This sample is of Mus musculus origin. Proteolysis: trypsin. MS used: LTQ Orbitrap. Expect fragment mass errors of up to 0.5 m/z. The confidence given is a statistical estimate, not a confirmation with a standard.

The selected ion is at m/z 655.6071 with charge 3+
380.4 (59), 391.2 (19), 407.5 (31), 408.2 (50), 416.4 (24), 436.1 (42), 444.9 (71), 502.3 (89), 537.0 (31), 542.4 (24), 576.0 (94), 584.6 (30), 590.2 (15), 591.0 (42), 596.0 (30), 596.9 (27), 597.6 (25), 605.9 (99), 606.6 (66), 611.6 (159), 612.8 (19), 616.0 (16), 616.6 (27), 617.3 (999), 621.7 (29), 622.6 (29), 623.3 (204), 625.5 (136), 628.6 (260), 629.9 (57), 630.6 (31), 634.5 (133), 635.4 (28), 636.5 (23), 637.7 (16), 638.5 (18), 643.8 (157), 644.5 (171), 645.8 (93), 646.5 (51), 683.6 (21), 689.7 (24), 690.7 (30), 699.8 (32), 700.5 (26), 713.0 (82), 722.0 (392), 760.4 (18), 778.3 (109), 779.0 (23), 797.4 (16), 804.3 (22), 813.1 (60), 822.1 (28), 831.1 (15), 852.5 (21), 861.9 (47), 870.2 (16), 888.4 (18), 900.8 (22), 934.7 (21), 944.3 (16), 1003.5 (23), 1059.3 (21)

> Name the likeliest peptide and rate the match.
QNS[+79.9663]LEYM[+15.9949]DQNDDRLK
Est. probability: 99%

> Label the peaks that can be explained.
y3 at 416.4, y5 at 646.5, y7 at 888.4, y7(2+) at 444.9, y8 at 1003.5, y8(2+) at 502.3, y9(2+) at 576.0, y11(2+) at 722.0, y12(2+) at 778.3, y13(2+) at 861.9, y11-H2O(2+) at 713.0, y13-H3PO4(2+) at 813.1, b10-H3PO4(2+) at 611.6, b13-H3PO4(2+) at 804.3, parent-H3PO4(3+) at 623.3

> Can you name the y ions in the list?
y3, y5, y7, y8, y9, y11, y12 and y13.

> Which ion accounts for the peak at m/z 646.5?
The ion y5 accounts for m/z 646.5: the last 5 residues (DDRLK), charge 1+.

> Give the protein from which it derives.
Hepatic and glial cell adhesion molecule (Hepacam, Q640R3), residues 278 to 292.